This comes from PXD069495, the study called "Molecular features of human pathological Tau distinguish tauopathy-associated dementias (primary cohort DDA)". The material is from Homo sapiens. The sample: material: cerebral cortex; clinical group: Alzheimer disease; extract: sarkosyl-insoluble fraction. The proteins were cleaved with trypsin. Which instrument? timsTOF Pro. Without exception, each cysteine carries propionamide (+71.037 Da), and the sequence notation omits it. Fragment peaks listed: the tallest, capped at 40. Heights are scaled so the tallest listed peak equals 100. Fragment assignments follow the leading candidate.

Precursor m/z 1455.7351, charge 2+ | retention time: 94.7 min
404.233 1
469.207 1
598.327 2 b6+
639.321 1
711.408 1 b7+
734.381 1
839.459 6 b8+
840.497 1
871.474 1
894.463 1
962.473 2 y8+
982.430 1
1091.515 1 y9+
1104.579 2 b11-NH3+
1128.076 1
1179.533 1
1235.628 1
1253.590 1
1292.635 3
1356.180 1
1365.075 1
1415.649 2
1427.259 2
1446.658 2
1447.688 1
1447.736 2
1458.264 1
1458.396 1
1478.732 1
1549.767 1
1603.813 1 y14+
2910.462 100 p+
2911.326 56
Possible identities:
* AEIQVGLQPGQGEQLLASEPSWWTTGK (0.60)
* something unlisted (0.40)
Precursor neutral mass: 2909.456 Da